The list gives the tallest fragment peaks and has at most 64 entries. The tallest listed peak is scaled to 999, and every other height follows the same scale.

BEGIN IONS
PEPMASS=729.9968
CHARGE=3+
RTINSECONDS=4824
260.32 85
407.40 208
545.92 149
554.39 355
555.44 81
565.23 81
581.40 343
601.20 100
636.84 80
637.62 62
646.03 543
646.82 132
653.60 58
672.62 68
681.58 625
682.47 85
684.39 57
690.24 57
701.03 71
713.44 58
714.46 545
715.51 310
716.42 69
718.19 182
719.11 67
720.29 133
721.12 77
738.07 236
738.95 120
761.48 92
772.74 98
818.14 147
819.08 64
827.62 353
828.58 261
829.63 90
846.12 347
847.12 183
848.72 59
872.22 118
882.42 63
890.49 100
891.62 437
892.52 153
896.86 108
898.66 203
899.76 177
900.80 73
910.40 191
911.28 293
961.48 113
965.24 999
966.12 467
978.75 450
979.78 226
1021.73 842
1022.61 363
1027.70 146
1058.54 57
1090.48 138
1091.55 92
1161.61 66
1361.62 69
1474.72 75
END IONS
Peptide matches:
- MTPGC(+71.04)EAEAEAEALC(+57.02)FFIK	65%
Neutral mass: 2186.969 Da
Fragment annotation: 260.32 [y2]; 407.40 [y3]; 554.39 [y4]; 714.46 [y5]; 827.62 [y6]; 898.66 [y7]; 1027.70 [y8]; 978.75 [y17++]; 690.24 [b6]; 761.48 [b7]; 890.49 [b8]; 961.48 [b9]; 1090.48 [b10]; 545.92 [b10++]; 1161.61 [b11]; 581.40 [b11++]; 646.03 [b12++]; 1361.62 [b13]; 681.58 [b13++]; 1474.72 [b14]; 738.07 [b14++]; 818.14 [b15++]; 891.62 [b16++]; 965.24 [b17++]; 1021.73 [b18++]; 636.84 [b12-H2O++]; 882.42 [b16-H2O++]; 555.44 [y4 M+1]; 715.51 [y5 M+1]; 1091.55 [b10 M+1]

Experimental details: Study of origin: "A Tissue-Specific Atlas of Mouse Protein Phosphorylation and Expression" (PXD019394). In terms of species, the sample is from Mus musculus. Conditions of this sample: run type: fraction series; material: brain; extract: whole proteome, in-gel tryptic digest; fraction: 2. Digestion was done with trypsin. MS2 spectra: CID, acquired on LTQ Orbitrap. Fragment m/z values are accurate only to about 0.5.